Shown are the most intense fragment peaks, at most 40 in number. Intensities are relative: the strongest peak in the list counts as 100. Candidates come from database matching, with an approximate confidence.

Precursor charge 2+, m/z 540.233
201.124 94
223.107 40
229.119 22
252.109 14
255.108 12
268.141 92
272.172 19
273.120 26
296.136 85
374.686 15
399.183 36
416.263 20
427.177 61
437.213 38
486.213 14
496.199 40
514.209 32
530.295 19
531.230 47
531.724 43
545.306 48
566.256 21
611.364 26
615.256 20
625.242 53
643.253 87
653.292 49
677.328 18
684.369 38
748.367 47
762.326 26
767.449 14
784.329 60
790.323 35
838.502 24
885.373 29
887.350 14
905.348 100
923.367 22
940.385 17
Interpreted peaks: 437.213 y3 +FDR; 566.256 y4 +E; 653.292 y5 +S; 784.329 y6 +M; 885.373 y7 +T; 296.136 b2 +[+57.0215]-HT; 427.177 b3 +M; 514.209 b4 +S; 643.253 b5 +E; 790.323 b6 +F; 905.348 b7 +D; 273.120 y2-NH3; 496.199 b4-H2O; 625.242 b5-H2O; 268.141 a2; 399.183 a3; 486.213 a4; 615.256 a5; 762.326 a6; 531.230 p-H2O++; 531.724 p-NH3++
Proposed sequence: [+57.0215]-HTMSEFDR, 0.65; H[+57.0215]TMSEFDR, 0.25
The fragments leave the site open.
Precursor neutral mass: 1078.451 Da

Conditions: In terms of species, the sample is from Galleria mellonella. Experimental condition: material: saliva; time: larva; medium: beeswax. Protein digestion was performed with trypsin. Instrument of acquisition: Q Exactive HF.